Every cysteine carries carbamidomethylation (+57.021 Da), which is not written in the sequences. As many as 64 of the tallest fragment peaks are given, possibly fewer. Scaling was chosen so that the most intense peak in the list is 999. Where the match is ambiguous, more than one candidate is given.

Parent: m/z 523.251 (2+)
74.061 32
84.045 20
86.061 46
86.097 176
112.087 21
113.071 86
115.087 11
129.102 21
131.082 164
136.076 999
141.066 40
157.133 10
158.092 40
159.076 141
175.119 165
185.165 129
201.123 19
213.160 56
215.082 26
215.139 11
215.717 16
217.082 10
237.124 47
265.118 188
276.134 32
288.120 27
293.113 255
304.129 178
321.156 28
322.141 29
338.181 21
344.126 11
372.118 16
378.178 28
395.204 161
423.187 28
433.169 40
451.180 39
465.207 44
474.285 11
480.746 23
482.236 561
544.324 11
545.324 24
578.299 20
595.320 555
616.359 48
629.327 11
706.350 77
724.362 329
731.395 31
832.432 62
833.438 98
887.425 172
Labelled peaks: 136.08 [imm Y], 482.24 [y4], 595.32 [y5], 724.36 [y6], 293.11 [int. YE], 265.12 [int. TY], 304.13 [b3-H2O], 86.10 [imm L/I], 887.43 [y7], 175.12 [y1], 131.08 [a2], 395.20 [y3], 159.08 [b2], 706.35 [y6-H2O], 237.12 [int. TY-CO], 465.21 [y4-NH3], 158.09 [y1-NH3], 141.07 [b2-H2O], 433.17 [b4-H2O], 451.18 [b4], 74.06 [imm T], 322.14 [b3], 321.16 [y2-NH3], 378.18 [y3-NH3], 423.19 [a4], 338.18 [y2], 112.09 [imm R-NH3], 578.30 [y5-NH3], 84.05 [imm E-H2O], 201.12 [int. IS]
Peptide matches:
1) GTYEISGYR (0.99)
Modifications: none; Explained intensity: 85%; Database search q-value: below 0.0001; Source protein: Coproheme decarboxylase (chdC, Q0RNY3); Position in protein: 62-70; Species: Frankia alni; Order taken from the database: G1-T2

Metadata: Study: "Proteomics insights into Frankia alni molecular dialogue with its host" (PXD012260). Origin (species): Frankia alni ACN14a. Protease: trypsin. The mass spectrometer was Q Exactive.